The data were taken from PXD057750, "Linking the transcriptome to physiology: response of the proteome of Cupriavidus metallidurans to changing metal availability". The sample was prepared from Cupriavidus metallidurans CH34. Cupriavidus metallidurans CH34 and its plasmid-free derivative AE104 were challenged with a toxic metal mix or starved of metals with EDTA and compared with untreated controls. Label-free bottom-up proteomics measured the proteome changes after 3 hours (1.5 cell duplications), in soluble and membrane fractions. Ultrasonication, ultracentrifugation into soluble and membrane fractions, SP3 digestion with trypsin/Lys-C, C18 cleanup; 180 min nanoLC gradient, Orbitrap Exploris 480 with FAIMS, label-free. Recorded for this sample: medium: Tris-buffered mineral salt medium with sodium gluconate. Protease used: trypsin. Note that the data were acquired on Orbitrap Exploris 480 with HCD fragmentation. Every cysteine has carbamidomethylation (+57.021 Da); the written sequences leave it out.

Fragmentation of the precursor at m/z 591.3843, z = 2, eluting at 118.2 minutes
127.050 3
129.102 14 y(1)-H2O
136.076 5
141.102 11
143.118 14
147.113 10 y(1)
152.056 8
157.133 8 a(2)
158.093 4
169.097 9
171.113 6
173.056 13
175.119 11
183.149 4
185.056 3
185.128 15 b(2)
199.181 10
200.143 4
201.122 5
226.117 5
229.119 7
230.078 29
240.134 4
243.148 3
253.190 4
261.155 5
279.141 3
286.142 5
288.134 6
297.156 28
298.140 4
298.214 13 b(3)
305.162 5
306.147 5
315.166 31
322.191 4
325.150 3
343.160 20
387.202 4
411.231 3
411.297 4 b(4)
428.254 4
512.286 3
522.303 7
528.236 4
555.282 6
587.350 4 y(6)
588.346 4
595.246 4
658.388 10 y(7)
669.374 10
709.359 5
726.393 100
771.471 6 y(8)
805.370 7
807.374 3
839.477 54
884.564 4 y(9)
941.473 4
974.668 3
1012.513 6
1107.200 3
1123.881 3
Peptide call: ALLLLAAQGAIK, 0.90
Elemental formula: C55H100N14O14; Precursor mass error: -0.3 ppm; Backbone bonds with an ion: 6 of 11; Species: Cupriavidus metallidurans; Measured neutral mass: 1180.754 Da
Likely also present: GDGLIGFTVFR (2+), giving 173.06 -> b(2), 175.12 -> y(1), 230.08 -> b(3), 343.16 -> b(4), 522.30 -> y(4), 669.37 -> y(5), 726.39 -> y(6), 839.48 -> y(7)